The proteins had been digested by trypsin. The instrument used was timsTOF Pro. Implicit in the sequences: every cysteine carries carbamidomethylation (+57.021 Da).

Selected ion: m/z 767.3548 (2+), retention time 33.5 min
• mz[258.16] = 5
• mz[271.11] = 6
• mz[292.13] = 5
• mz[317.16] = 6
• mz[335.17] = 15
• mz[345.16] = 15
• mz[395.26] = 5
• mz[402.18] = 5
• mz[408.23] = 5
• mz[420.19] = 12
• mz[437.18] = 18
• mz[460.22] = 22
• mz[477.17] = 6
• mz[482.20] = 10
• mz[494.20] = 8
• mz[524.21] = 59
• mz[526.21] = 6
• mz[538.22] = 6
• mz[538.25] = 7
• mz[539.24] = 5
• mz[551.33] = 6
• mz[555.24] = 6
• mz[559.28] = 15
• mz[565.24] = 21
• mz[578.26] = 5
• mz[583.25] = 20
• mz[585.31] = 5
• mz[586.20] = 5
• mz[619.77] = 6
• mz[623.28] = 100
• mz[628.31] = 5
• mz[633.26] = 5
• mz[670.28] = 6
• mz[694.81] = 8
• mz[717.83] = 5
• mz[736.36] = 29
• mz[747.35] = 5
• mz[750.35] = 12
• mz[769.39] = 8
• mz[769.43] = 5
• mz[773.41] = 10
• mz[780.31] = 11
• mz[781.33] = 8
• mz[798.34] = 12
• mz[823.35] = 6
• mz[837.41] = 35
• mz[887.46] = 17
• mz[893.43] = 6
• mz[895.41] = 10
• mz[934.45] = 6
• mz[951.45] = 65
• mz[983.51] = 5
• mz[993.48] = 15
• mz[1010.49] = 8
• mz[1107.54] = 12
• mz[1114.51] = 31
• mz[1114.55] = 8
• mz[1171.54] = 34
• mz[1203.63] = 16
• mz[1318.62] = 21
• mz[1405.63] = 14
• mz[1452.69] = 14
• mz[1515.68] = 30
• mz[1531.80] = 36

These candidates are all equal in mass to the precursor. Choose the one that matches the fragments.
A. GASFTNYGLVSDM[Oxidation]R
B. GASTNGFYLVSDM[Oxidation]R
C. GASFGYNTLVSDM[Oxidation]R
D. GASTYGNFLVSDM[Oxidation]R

Choice C (GASFGYNTLVSDM[Oxidation]R).

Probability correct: 99%
Assigned peaks: [(623.28, "y5"), (951.45, "y8"), (524.21, "y4"), (837.41, "y7"), (1171.54, "y10"), (1114.51, "y9"), (736.36, "y6"), (460.22, "y4-CH4SO"), (565.24, "b6-H2O"), (1318.62, "y11"), (583.25, "b6"), (437.18, "y3"), (887.46, "y8-CH4SO"), (345.16, "b4-H2O"), (993.48, "b10-NH3"), (559.28, "y5-CH4SO"), (1405.63, "y12"), (1107.54, "y10-CH4SO"), (798.34, "b8"), (420.19, "b5"), (773.41, "y7-CH4SO"), (781.33, "b8-NH3"), (694.81, "y12-NH3^2"), (1010.49, "b10"), (934.45, "y8-NH3"), (893.43, "b9-H2O"), (402.18, "b5-H2O")]